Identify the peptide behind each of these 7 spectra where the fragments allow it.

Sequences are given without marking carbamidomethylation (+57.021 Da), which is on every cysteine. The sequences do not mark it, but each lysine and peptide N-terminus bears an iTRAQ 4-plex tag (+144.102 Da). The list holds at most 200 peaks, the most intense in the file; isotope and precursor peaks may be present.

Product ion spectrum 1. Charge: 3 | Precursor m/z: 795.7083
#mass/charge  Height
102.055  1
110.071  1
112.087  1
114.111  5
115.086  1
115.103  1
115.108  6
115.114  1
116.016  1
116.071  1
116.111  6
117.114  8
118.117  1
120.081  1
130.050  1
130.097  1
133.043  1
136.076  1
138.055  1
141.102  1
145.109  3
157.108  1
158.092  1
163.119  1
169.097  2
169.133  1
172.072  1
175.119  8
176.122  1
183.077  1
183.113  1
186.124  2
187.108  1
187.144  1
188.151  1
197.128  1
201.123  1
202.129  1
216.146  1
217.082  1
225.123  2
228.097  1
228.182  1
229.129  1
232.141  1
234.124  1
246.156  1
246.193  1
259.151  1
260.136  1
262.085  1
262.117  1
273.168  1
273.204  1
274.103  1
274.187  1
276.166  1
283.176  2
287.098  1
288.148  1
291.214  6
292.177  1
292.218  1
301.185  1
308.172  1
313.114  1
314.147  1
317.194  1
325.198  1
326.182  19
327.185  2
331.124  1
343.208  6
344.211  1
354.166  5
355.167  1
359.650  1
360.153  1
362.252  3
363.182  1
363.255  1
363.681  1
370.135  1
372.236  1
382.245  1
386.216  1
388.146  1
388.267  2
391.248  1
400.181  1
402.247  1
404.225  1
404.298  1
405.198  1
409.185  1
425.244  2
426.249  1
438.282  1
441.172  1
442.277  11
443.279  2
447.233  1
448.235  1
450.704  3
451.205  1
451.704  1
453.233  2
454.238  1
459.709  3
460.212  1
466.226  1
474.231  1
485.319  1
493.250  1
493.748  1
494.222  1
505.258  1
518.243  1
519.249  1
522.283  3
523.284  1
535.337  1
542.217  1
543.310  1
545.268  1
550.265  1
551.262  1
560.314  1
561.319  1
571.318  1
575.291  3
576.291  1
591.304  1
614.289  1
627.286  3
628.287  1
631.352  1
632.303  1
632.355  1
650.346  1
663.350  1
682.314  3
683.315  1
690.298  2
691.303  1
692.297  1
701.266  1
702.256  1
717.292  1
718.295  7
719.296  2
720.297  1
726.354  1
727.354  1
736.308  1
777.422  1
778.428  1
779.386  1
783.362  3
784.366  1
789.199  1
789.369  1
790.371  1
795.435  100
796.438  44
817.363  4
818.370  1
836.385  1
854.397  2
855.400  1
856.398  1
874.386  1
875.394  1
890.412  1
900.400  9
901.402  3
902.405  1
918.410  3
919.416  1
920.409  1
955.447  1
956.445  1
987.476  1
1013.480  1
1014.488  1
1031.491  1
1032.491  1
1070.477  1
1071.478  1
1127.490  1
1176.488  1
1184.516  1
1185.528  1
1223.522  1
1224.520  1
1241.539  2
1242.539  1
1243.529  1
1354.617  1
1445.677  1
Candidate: ATSN(-17.03)GCVTIIGGGDTATCCAK
Chance of being right: 70%
Not ruled out: something unlisted (confidence 30%)
Assigned peaks: 291.214 y1, 362.252 y2, 522.283 y3, 682.314 y4, 783.362 y5, 854.397 y6, 955.447 y7, 1070.477 y8, 1127.490 y9, 1184.516 y10, 1241.539 y11, 1354.617 y12, 216.146 b1, 317.194 b2, 404.225 b3, 718.295 b6, 817.363 b7, 918.410 b8, 1031.491 b9, 273.204 y1-H2O, 274.187 y1-NH3, 505.258 y3-NH3, 836.385 y6-H2O, 1223.522 y11-H2O, 386.216 b3-H2O, 701.266 b6-NH3, 900.400 b8-H2O, 1013.480 b9-H2O, 188.151 a1, 690.298 a6, 789.369 a7, 890.412 a8, 172.072 internal GGG, 274.103 internal GDT, 287.098 internal GGGD, 331.124 internal GGDT, 133.043 C(cam) immonium, 145.109 tag ion, 114.111 reporter ion, 115.103 reporter ion, 115.108 reporter ion, 115.114 reporter ion, 116.111 reporter ion, 117.114 reporter ion, 118.117 reporter ion iso1, 292.218 y1 iso1, 363.255 y2 iso1, 523.284 y3 iso1, 683.315 y4 iso1, 691.303 a6 iso1, 719.296 b6 iso1, 720.297 b6 iso2, 784.366 y5 iso1, 790.371 a7 iso1, 818.370 b7 iso1, 855.400 y6 iso1, 856.398 y6 iso2, 901.402 b8-H2O iso1, 902.405 b8-H2O iso2, 919.416 b8 iso1, 956.445 y7 iso1, 1014.488 b9-H2O iso1, 1032.491 b9 iso1, 1071.478 y8 iso1, 1185.528 y10 iso1, 1224.520 y11-H2O iso1, 1242.539 y11 iso1

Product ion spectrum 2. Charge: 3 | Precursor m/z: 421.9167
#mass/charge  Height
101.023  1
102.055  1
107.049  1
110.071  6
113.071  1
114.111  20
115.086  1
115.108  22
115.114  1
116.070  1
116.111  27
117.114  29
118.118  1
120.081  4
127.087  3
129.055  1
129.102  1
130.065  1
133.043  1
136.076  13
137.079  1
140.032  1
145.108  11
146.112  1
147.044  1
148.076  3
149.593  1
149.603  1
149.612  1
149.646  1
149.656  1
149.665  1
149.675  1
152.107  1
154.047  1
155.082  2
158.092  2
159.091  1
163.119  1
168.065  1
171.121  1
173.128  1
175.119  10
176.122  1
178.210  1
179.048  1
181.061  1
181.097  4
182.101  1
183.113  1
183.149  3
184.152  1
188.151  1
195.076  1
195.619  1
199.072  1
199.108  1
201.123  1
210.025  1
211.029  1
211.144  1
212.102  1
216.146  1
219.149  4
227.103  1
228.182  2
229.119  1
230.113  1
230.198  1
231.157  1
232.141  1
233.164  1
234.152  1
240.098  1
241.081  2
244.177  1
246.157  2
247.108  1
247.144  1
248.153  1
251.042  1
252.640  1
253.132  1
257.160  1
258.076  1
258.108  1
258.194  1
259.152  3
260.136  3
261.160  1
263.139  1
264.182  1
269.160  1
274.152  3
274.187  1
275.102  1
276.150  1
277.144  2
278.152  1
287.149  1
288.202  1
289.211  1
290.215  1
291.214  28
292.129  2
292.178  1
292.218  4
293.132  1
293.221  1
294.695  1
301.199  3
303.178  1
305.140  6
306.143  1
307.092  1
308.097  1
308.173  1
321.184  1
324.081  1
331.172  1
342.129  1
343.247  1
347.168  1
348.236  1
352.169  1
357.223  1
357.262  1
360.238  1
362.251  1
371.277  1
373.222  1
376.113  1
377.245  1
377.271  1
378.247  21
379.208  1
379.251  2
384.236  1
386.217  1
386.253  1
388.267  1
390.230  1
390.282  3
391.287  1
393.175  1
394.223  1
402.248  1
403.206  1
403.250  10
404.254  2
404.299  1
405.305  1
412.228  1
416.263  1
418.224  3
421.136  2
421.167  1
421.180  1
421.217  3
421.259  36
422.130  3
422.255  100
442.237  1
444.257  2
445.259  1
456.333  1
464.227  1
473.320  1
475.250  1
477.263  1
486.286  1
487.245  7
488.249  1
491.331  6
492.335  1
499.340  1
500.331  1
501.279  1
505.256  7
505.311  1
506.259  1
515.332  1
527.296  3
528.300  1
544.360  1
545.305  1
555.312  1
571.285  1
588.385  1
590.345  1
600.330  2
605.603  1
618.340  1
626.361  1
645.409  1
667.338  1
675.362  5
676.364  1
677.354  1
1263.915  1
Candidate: CISIGPISK via the M+1 peak
Chance of being right: 99%
PTMs: only the fixed ones | Residues the ladder does not order: none
Assigned peaks: 291.214 y1, 378.247 y2, 491.331 y3, 588.385 y4, 294.695 y4²⁺, 645.409 y5, 305.140 b1, 418.224 b2, 505.256 b3, 618.340 b4, 675.362 b5, 274.187 y1-NH3, 360.238 y2-H2O, 473.320 y3-H2O, 487.245 b3-H2O, 600.330 b4-H2O, 277.144 a1, 390.230 a2, 477.263 a3, 590.345 a4, 133.043 C(cam) immonium, 145.108 tag ion, 114.111 reporter ion, 115.108 reporter ion, 115.114 reporter ion, 116.111 reporter ion, 117.114 reporter ion, 118.118 reporter ion iso1, 146.112 tag ion iso1, 292.218 y1 iso1, 293.221 y1 iso2, 306.143 b1 iso1, 379.251 y2 iso1, 488.249 b3-H2O iso1, 492.335 y3 iso1, 506.259 b3 iso1, 676.364 b5 iso1

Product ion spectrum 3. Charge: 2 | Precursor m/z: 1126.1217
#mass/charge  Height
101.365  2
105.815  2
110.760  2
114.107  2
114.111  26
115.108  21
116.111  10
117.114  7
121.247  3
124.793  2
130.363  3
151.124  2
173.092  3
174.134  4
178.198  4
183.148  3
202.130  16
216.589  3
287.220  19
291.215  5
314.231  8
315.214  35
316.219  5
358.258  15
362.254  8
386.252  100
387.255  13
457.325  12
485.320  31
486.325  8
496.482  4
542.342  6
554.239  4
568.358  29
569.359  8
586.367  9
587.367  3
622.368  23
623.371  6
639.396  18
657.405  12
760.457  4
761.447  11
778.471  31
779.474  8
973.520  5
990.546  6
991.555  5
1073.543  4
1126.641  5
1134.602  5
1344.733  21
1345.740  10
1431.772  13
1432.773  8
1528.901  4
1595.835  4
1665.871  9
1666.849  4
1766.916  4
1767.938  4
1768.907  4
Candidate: GIAVTAYSPLGSPDRPYAK
Chance of being right: 99%
PTMs: only the fixed ones | Residues the ladder does not order: P9-L10, G11-S12, P13-D14, P16-Y17
Assigned peaks: 291.215 y1, 362.254 y2, 622.368 y4, 778.471 y5, 990.546 y7, 1134.602 y9, 1344.733 y11, 1431.772 y12, 1665.871 y14, 1766.916 y15, 202.130 b1, 315.214 b2, 386.252 b3, 485.320 b4, 586.367 b5, 657.405 b6, 761.447 y5-NH3, 973.520 y7-NH3, 568.358 b5-H2O, 639.396 b6-H2O, 174.134 a1, 287.220 a2, 358.258 a3, 457.325 a4, 173.092 internal TA, 114.107 reporter ion, 114.111 reporter ion, 115.108 reporter ion, 116.111 reporter ion, 117.114 reporter ion, 316.219 b2 iso1, 387.255 b3 iso1, 486.325 b4 iso1, 569.359 b5-H2O iso1, 587.367 b5 iso1, 623.371 y4 iso1, 779.474 y5 iso1, 991.555 y7 iso1, 1345.740 y11 iso1, 1432.773 y12 iso1

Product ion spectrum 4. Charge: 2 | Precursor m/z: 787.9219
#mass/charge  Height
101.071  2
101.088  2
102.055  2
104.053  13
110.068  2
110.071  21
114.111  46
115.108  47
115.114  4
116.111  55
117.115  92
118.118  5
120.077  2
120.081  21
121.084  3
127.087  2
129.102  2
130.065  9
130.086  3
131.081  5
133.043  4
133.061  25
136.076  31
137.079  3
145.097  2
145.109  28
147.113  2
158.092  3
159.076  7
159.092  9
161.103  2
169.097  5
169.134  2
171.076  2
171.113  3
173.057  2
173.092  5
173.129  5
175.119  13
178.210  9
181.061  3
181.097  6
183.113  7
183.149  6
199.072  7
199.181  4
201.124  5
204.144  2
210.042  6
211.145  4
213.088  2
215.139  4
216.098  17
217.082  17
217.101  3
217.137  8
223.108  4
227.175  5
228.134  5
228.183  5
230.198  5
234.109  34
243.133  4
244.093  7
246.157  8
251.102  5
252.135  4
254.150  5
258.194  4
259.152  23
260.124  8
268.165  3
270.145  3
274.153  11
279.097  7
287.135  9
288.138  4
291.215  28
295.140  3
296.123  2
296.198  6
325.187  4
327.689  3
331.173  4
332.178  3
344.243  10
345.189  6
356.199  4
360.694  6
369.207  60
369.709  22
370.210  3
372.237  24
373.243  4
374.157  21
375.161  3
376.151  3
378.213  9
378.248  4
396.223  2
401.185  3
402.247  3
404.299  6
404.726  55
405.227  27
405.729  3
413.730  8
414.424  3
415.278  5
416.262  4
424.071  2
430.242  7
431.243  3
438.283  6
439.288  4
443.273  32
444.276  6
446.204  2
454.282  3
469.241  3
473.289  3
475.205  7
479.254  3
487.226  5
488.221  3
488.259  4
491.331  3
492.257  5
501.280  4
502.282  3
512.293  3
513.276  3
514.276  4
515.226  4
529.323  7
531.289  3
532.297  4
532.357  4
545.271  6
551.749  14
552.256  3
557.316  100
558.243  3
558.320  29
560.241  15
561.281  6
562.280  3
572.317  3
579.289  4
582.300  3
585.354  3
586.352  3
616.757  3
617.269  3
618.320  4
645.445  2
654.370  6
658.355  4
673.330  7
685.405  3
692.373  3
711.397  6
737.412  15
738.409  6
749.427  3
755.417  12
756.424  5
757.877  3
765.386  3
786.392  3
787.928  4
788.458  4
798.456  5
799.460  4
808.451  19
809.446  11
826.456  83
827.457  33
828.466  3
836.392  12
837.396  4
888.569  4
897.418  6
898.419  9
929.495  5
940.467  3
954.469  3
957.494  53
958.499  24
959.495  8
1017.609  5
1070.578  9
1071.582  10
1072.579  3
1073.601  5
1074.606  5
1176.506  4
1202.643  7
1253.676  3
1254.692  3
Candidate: NIANPTAMLLSATN
Chance of being right: 99%
PTMs: only the fixed ones | Residues the ladder does not order: L10-A12
Assigned peaks: 133.061 y1, 234.109 y2, 259.152 b1, 372.237 b2, 443.273 b3, 557.316 b4, 654.370 b5, 755.417 b6, 826.456 b7, 957.494 b8, 1070.578 b9, 216.098 y2-H2O, 217.082 y2-NH3, 287.135 y3-H2O, 737.412 b6-H2O, 808.451 b7-H2O, 940.467 b8-NH3, 1253.676 b11-NH3, 344.243 a2, 415.278 a3, 529.323 a4, 798.456 a7, 929.495 a8, 131.081 internal SA-CO, 145.097 internal TA-CO, 159.076 internal SA, 173.092 internal TA, 173.129 internal LS-CO, 183.113 internal LS-H2O, 199.181 internal LL-CO, 201.124 internal LS, 227.175 internal LL, 252.135 internal PTA-H2O, 260.124 internal SAT, 270.145 internal PTA, 396.223 internal IANP, 401.185 internal PTAM, 104.053 M immonium, 145.109 tag ion, 114.111 reporter ion, 115.108 reporter ion, 115.114 reporter ion, 116.111 reporter ion, 117.115 reporter ion, 118.118 reporter ion iso1, 217.101 y2-H2O iso1, 288.138 y3-H2O iso1, 373.243 b2 iso1, 444.276 b3 iso1, 558.320 b4 iso1, 738.409 b6-H2O iso1, 756.424 b6 iso1, 799.460 a7 iso1, 827.457 b7 iso1, 828.466 b7 iso2, 958.499 b8 iso1, 959.495 b8 iso2, 1071.582 b9 iso1, 1072.579 b9 iso2

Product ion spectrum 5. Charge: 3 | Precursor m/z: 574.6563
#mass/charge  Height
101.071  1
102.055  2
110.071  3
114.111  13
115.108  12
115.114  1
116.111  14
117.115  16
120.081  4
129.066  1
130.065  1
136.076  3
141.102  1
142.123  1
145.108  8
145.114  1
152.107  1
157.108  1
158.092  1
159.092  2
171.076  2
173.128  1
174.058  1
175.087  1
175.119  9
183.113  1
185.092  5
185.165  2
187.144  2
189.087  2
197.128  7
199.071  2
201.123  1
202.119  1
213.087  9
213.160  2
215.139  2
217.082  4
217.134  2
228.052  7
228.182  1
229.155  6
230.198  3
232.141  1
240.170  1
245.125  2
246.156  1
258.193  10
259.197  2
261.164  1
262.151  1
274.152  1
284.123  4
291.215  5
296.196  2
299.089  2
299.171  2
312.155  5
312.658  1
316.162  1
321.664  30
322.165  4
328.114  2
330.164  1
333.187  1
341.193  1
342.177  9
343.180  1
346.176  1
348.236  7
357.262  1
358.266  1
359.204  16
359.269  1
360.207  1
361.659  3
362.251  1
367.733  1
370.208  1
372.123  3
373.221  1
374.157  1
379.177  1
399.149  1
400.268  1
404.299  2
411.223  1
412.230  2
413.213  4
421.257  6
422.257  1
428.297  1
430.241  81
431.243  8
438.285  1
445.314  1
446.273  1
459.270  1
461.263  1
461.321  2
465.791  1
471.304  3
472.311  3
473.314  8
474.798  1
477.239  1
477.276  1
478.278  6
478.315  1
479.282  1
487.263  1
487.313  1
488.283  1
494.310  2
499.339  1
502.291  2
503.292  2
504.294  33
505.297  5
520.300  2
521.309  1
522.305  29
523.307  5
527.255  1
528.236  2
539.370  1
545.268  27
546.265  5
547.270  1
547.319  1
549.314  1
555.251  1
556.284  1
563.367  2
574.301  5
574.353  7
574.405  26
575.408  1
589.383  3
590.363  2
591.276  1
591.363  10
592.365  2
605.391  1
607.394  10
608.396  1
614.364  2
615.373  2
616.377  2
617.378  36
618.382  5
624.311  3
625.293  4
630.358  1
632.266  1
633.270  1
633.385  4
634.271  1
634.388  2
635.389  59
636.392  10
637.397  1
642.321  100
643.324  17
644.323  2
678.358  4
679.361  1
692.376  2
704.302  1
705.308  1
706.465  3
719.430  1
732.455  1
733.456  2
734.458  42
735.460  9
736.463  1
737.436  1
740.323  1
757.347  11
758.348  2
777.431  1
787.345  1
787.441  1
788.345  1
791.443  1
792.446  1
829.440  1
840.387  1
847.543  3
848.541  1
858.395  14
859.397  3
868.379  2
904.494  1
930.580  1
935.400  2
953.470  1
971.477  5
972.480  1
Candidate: LYTLILTDPDAPSR via the M+3 peak
Chance of being right: 99%
PTMs: only the fixed ones | Residues the ladder does not order: none
Assigned peaks: 175.119 y1, 262.151 y2, 359.204 y3, 430.241 y4, 545.268 y5, 642.321 y6, 321.664 y6²⁺, 757.347 y7, 379.177 y7²⁺, 858.395 y8, 971.477 y9, 258.193 b1, 421.257 b2, 522.305 b3, 635.389 b4, 157.108 y1-H2O, 158.092 y1-NH3, 245.125 y2-NH3, 341.193 y3-H2O, 342.177 y3-NH3, 412.230 y4-H2O, 413.213 y4-NH3, 527.255 y5-H2O, 528.236 y5-NH3, 624.311 y6-H2O, 625.293 y6-NH3, 740.323 y7-NH3, 840.387 y8-H2O, 953.470 y9-H2O, 477.239 y9-H2O²⁺, 504.294 b3-H2O, 617.378 b4-H2O, 230.198 a1, 494.310 a3, 607.394 a4, 185.092 internal PS, 187.144 internal TL-CO, 189.087 internal TD-CO, 197.128 internal TL-H2O, 199.071 internal TD-H2O, 213.087 internal DP, 215.139 internal TL, 217.082 internal TD, 284.123 internal PDA, 312.155 internal LTD-H2O, 328.114 internal DPD, 330.164 internal LTD, 399.149 internal DPDA, 136.076 Y immonium, 145.108 tag ion, 114.111 reporter ion, 115.108 reporter ion, 115.114 reporter ion, 116.111 reporter ion, 117.115 reporter ion, 259.197 b1 iso1, 322.165 y6²⁺ iso1, 343.180 y3-NH3 iso1, 360.207 y3 iso1, 422.257 b2 iso1, 431.243 y4 iso1, 505.297 b3-H2O iso1, 523.307 b3 iso1, 608.396 a4 iso1, 618.382 b4-H2O iso1, 636.392 b4 iso1, 637.397 b4 iso2, 643.324 y6 iso1, 644.323 y6 iso2, 758.348 y7 iso1, 859.397 y8 iso1, 972.480 y9 iso1

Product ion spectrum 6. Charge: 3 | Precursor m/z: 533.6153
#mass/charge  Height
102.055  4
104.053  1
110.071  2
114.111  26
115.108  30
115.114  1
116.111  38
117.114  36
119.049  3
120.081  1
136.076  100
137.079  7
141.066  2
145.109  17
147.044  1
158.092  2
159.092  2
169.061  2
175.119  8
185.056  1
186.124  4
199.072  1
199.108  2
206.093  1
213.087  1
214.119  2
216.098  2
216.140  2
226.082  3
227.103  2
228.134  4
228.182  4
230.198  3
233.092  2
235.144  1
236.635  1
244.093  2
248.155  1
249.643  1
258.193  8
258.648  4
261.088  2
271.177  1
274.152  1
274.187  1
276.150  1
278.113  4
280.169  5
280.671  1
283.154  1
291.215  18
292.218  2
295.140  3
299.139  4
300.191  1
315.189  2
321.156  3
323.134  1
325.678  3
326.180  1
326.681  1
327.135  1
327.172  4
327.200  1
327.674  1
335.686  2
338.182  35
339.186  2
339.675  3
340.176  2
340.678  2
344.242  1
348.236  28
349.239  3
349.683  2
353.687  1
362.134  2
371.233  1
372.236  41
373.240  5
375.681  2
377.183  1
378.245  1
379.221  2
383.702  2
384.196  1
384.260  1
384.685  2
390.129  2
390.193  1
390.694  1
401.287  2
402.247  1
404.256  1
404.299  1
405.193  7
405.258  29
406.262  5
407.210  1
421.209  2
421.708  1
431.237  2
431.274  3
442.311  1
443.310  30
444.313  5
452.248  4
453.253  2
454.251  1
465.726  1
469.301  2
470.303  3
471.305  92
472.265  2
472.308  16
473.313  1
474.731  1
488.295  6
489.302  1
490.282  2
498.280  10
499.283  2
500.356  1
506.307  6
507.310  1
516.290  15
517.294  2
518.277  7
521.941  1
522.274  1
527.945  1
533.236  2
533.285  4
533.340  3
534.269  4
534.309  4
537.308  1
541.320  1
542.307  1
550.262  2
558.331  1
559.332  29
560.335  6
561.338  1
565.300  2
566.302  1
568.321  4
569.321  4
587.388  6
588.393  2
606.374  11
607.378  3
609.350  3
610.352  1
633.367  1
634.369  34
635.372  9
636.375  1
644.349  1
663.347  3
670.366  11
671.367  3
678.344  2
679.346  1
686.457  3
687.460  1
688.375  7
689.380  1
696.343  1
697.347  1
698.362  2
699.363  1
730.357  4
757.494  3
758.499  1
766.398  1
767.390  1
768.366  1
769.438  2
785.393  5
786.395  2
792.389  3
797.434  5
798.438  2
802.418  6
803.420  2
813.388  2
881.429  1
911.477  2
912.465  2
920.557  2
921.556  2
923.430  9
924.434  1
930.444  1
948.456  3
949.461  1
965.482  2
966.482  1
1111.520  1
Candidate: INVYYNEAT(-18.01)GGK
Chance of being right: 70%
Not ruled out: INVYYNE(-18.01)ATGGK (confidence 5%); something unlisted (confidence 25%)
Assigned peaks for the leading candidate: 291.215 y1, 348.236 y2, 405.258 y3, 488.295 y4, 559.332 y5, 280.169 y5²⁺, 688.375 y6, 802.418 y7, 965.482 y8, 258.193 b1, 372.236 b2, 471.305 b3, 634.369 b4, 797.434 b5, 911.477 b6, 274.187 y1-NH3, 541.320 y5-H2O, 542.307 y5-NH3, 670.366 y6-H2O, 335.686 y6-H2O²⁺, 785.393 y7-NH3, 948.456 y8-NH3, 474.731 y8-NH3²⁺, 1111.520 y9-NH3, 230.198 a1, 344.242 a2, 443.310 a3, 606.374 a4, 769.438 a5, 527.945 parent-NH3³⁺, 141.066 internal T(-18.01)G, 186.124 internal NV-CO, 214.119 internal NV, 216.098 internal NE-CO, 226.082 internal NE-H2O, 244.093 internal NE, 278.113 internal YN, 299.139 internal YY-CO, 327.135 internal YY, 377.183 internal NVY, 102.055 E immonium, 136.076 Y immonium, 145.109 tag ion, 114.111 reporter ion, 115.108 reporter ion, 115.114 reporter ion, 116.111 reporter ion, 117.114 reporter ion, 137.079 Y immonium iso1, 280.671 y5²⁺ iso1, 292.218 y1 iso1, 349.239 y2 iso1, 373.240 b2 iso1, 406.262 y3 iso1, 444.313 a3 iso1, 472.308 b3 iso1, 473.313 b3 iso2, 489.302 y4 iso1, 560.335 y5 iso1, 561.338 y5 iso2, 607.378 a4 iso1, 635.372 b4 iso1, 636.375 b4 iso2, 671.367 y6-H2O iso1, 689.380 y6 iso1, 786.395 y7-NH3 iso1, 798.438 b5 iso1, 803.420 y7 iso1, 949.461 y8-NH3 iso1, 966.482 y8 iso1

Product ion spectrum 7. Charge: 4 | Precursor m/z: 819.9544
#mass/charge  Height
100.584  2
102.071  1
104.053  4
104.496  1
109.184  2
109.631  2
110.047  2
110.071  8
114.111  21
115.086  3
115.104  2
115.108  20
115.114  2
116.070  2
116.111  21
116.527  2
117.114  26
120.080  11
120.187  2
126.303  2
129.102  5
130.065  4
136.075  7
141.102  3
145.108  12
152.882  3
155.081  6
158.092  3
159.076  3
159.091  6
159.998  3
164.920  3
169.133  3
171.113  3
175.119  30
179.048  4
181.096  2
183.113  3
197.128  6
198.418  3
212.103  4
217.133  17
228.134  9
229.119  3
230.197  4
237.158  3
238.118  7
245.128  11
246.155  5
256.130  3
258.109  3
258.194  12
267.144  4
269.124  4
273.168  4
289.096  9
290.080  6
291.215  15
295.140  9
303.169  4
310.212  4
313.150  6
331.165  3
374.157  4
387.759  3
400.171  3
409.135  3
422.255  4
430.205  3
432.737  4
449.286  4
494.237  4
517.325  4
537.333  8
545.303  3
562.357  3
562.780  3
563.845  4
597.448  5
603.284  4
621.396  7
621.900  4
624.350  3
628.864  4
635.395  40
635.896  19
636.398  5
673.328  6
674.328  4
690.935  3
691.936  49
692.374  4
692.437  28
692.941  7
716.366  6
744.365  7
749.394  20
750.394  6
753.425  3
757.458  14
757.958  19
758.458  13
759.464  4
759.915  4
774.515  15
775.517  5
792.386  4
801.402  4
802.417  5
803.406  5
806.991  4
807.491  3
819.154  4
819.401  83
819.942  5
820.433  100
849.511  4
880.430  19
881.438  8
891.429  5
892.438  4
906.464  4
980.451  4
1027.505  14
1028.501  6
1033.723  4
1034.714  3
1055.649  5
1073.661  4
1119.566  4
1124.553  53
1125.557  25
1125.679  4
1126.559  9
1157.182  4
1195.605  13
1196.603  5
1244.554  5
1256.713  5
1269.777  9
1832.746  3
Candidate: LPFKPTTPVIMVGPGTGVAPFMGFIQER via the M+1 peak
Chance of being right: 99%
PTMs: only the fixed ones | Residues the ladder does not order: P2-K4, P5-T7, P8-V9, G13-V18, I25-E27
Assigned peaks: 175.119 y1, 545.303 y4, 692.374 y5, 749.394 y6, 880.430 y7, 1027.505 y8, 1124.553 y9, 562.780 y9²⁺, 1195.605 y10, 258.194 b1, 774.515 b4, 387.759 b4²⁺, 1073.661 b7, 537.333 b7²⁺, 1269.777 b9, 635.395 b9²⁺, 691.936 b10²⁺, 757.458 b11²⁺, 806.991 b12²⁺, 158.092 y1-NH3, 1055.649 b7-H2O, 230.197 a1, 155.081 internal GP, 159.076 internal GT, 169.133 internal PV-CO, 171.113 internal VA, 197.128 internal PV, 212.103 internal GPG, 217.133 internal PF-CO, 228.134 internal GVA, 238.118 internal PGT-H2O, 245.128 internal PF, 256.130 internal PGT, 258.109 internal QE, 310.212 internal PVI, 313.150 internal GPGT, 517.325 internal PFK, 104.053 M immonium, 120.080 F immonium, 145.108 tag ion, 114.111 reporter ion, 115.104 reporter ion, 115.108 reporter ion, 115.114 reporter ion, 116.111 reporter ion, 117.114 reporter ion, 635.896 b9²⁺ iso1, 636.398 b9²⁺ iso2, 692.437 b10²⁺ iso1, 692.941 b10²⁺ iso2, 750.394 y6 iso1, 757.958 b11²⁺ iso1, 758.458 b11²⁺ iso2, 775.517 b4 iso1, 807.491 b12²⁺ iso1, 881.438 y7 iso1, 1028.501 y8 iso1, 1125.557 y9 iso1, 1126.559 y9 iso2, 1196.603 y10 iso1

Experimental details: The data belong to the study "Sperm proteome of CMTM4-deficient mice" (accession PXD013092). The sample originates from Mus musculus. The proteins underwent trypsin digestion. MS used: Q Exactive.